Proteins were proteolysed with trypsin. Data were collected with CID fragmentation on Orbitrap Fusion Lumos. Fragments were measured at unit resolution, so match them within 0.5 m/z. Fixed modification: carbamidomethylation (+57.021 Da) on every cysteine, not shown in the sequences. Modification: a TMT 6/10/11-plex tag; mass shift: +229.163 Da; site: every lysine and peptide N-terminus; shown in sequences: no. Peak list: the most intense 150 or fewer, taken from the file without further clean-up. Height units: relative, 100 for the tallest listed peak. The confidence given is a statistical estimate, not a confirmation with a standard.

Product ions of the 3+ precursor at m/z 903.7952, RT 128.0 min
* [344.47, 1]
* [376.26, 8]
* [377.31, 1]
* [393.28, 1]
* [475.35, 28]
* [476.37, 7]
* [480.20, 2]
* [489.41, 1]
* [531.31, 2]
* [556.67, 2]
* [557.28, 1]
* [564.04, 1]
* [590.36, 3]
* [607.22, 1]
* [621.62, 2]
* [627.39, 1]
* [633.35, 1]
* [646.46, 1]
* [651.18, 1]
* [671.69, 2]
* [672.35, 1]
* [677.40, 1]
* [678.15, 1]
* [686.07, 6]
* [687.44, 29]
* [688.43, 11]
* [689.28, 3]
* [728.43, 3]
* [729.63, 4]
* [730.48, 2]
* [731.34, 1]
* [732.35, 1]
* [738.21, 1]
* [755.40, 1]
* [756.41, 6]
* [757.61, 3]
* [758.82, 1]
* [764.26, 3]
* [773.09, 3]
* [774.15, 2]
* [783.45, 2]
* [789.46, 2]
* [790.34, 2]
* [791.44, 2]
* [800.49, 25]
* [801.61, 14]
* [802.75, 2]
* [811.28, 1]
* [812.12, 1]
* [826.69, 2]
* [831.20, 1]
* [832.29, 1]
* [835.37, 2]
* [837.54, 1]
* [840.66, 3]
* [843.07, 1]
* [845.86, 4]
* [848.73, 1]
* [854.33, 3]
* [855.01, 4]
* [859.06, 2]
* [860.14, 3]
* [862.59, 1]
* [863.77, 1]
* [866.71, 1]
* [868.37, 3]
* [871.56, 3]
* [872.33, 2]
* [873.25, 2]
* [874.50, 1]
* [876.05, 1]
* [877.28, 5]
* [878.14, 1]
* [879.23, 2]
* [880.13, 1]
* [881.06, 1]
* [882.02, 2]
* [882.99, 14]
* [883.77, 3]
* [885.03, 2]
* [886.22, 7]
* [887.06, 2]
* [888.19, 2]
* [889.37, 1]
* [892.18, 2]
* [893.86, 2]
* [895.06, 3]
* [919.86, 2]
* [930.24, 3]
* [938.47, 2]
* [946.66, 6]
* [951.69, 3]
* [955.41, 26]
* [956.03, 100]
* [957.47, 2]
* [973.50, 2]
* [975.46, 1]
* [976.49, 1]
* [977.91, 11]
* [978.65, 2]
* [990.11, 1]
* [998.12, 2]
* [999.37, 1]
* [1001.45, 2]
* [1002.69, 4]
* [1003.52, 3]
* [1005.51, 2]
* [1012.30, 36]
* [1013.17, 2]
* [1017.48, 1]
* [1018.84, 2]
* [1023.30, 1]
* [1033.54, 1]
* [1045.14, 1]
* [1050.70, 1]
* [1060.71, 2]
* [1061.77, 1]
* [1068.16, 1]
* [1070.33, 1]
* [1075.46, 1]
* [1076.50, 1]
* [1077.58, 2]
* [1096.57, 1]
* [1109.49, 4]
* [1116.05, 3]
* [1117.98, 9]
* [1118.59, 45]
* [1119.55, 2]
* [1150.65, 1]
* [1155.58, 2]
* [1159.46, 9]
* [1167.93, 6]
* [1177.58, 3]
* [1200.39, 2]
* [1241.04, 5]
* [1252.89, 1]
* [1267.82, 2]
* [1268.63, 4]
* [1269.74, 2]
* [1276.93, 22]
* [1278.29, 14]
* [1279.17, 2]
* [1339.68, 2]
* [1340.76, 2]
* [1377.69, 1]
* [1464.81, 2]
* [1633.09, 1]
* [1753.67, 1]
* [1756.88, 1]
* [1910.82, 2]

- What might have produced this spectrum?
  - YSFESIREESSYSDIPDVK (99%)

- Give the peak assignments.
  376.26 is y1, 377.31 is y1 isotope, 475.35 is y2, 476.37 is y2 isotope, 590.36 is y3, 686.07 is b9++, 687.44 is y4, 688.43 is y4 isotope, 728.43 is a4, 729.63 is b10++, 756.41 is b4, 757.61 is b4 isotope, 800.49 is y5, 801.61 is y5 isotope, 854.33 is b12++, 955.41 is b14++, 977.91 is y15++, 1002.69 is y7, 1003.52 is y7 isotope, 1012.30 is b15++, 1060.71 is b16++, 1116.05 is y17++, 1117.98 is b17++, 1159.46 is y18++